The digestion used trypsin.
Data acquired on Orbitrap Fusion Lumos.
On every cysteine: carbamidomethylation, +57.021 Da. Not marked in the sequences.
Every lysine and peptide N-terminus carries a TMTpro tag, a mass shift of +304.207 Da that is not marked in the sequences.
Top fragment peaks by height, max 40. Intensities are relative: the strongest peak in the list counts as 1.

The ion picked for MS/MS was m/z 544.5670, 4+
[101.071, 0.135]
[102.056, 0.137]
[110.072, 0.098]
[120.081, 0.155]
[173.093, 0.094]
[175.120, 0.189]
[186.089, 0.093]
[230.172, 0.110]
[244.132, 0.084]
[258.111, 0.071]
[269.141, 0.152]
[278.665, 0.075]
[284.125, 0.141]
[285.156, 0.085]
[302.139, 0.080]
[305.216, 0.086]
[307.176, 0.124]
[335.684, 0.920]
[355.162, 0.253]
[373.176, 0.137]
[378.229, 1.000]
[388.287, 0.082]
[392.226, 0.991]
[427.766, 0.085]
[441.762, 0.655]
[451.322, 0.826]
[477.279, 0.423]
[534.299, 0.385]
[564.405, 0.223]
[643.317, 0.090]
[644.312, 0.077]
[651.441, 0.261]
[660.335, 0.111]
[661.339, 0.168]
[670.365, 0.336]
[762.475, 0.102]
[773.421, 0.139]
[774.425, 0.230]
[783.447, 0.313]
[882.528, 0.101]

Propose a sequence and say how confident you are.
HGGGGIVANLSEQSLK
Confidence in the match: 99%
Lower-ranked matches: none

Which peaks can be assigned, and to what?
451.322 → y1 +K
564.405 → y2 +L
651.441 → y3 +S
278.665 → b3(2+) +HGG
307.176 → b4(2+) +G
670.365 → b5 +G
335.684 → b5(2+)
783.447 → b6 +I
392.226 → b6(2+)
882.528 → b7 +V
441.762 → b7(2+)
477.279 → b8(2+) +A
534.299 → b9(2+) +N
762.475 → y4-NH3
186.089 → internal-AN
258.111 → internal-EQ
285.156 → internal-VAN
101.071 → Q immonium
102.056 → E immonium
110.072 → H immonium
305.216 → intact tag

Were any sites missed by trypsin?
No.

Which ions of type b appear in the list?
b3, b4, b5, b6, b7, b8 and b9.

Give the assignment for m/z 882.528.
That peak, m/z 882.528, is b7: the first 7 residues (HGGGGIV), charge 1+.